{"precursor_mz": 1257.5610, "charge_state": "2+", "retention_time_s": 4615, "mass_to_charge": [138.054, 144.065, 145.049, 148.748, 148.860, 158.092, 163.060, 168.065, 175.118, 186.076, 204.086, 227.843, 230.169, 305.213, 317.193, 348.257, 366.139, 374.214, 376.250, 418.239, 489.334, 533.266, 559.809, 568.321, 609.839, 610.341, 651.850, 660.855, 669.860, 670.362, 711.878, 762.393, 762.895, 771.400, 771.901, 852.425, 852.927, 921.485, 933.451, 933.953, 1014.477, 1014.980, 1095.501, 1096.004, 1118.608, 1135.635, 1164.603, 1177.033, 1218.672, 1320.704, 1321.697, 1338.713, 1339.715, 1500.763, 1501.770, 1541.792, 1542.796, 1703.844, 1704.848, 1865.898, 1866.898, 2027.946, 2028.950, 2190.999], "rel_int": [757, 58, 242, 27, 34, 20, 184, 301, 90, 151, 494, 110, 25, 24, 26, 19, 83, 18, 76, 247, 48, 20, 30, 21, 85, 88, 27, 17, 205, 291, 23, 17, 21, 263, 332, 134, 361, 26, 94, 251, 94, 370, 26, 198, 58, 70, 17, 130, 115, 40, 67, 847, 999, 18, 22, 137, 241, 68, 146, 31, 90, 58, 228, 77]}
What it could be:
- [TMTpro]-AIN[Glycan:HexNAc2Hex6]DTAAR, probability 0.90
Error: -0.0 ppm; Bonds covered: 6 of 7; Protein match: Desmocollin-2 (DSC2, Q02487); Species: Homo sapiens; Residues the ladder does not order: none
Interpreted peaks: HexNAc fragment oxonium at 138.054, HexNAc fragment oxonium at 144.065, y1-NH3 at 158.092, HexNAc-2H2O oxonium at 168.065, y1 at 175.118, HexNAc-H2O oxonium at 186.076, HexNAc oxonium at 204.086, intact tag at 305.213, y3 at 317.193, a1 at 348.257, HexHexNAc oxonium at 366.139, b1 at 376.250, y4 at 418.239, b2 at 489.334, y5 at 533.266, Y0++ at 568.321, Y1++ at 669.860, Y1++ iso1 at 670.362, Y2++ at 771.400, Y2++ iso1 at 771.901, Y3++ at 852.425, Y4++ at 933.451, Y5++ at 1014.477, Y0 at 1135.635, Y1 at 1338.713, Y1 iso1 at 1339.715, Y2 at 1541.792, Y2 iso1 at 1542.796, Y3 at 1703.844, Y4 at 1865.898, Y5 at 2027.946

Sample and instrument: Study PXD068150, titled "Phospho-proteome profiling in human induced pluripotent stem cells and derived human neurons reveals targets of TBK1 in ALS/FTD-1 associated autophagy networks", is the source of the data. The sample material stems from Homo sapiens. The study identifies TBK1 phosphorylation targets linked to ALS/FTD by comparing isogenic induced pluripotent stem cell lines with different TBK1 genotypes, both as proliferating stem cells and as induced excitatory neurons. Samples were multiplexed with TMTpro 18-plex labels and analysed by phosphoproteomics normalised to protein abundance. Sample details: method: TMTpro 18-plex, Orbitrap HCD MS2. Protease used: trypsin. The method of fragmentation was HCD.